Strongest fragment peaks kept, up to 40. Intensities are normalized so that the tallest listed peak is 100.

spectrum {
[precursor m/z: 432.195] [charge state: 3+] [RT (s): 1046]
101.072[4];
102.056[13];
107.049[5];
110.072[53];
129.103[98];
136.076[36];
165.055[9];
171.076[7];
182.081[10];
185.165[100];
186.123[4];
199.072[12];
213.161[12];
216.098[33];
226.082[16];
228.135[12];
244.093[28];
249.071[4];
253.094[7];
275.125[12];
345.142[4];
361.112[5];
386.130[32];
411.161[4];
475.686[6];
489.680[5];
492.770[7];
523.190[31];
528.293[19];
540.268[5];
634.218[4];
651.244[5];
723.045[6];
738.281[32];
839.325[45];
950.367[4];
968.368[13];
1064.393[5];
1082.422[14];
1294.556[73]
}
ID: VINETSQHHDD - confident
Formula: C52H79N17O22
Calculated mass: 1293.5586 Da
Bonds covered: 8 of 10
Taxon: Homo sapiens
Labelled peaks: 249.071 = y2, 386.130 = y3, 523.190 = y4, 651.244 = y5, 738.281 = y6, 839.325 = y7, 968.368 = y8, 1082.422 = y9, 213.161 = b2, 253.094 = y4-H2O++, 634.218 = y5-NH3, 411.161 = y7-H2O++, 950.367 = y8-H2O, 475.686 = y8-H2O++, 1064.393 = y9-H2O, 540.268 = b5-NH3, 185.165 = a2, 216.098 = int. SQ, 226.082 = int. NE-H2O, 228.135 = int. IN, 244.093 = int. NE, 275.125 = int. HH, 345.142 = int. NET, 101.072 = immonium Q, 102.056 = immonium E, 110.072 = immonium H

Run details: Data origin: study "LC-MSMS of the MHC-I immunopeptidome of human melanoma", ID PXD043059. Material from Homo sapiens was analysed. Recorded for this sample: extract: MHC class I immunoprecipitated peptides. Enzyme: none (no digestion step). Mass spectrometer used: orbitrap.